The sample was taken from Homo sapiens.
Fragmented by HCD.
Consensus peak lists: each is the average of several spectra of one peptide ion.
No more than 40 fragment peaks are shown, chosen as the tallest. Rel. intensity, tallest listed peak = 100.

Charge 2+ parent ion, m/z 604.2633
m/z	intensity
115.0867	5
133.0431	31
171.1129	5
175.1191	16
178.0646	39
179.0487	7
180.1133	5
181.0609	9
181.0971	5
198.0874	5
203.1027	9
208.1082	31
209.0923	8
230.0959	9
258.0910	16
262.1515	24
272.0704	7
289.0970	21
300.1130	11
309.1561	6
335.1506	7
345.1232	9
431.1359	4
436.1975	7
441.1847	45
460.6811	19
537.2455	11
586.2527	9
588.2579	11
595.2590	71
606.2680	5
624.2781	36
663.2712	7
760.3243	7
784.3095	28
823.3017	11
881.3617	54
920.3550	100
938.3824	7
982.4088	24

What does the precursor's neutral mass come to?
Computed: 1206.512 Da. Method: (m/z − 1.00728) × 2.

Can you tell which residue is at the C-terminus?
It is arginine (R).

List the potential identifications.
{"QPTPC(+57.02)STTC(+57.02)R": "99%"}

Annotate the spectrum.
Imm-C(cam) = 133.0431; y1 = 175.1191; internal-TT = 203.1027; b2-H2O = 208.1082; b2-NH3 = 209.0923; internal-PC(+57.02)-CO = 230.0959; internal-PC(+57.02) = 258.0910; b3-H2O = 309.1561; y2 = 335.1506; internal-PC(+57.02)S = 345.1232; y3 = 436.1975; y7²⁺ = 441.1847; y4 = 537.2455; precursor-H2O²⁺ = 595.2590; y5-H2O = 606.2680; y5 = 624.2781; y6 = 784.3095; y7 = 881.3617; y8 = 982.4088

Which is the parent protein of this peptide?
Keratin-associated protein 2-1 (KRTAP2-1, Q9BYU5), residues 115 to 124 (other genes whose proteins hold it: 3).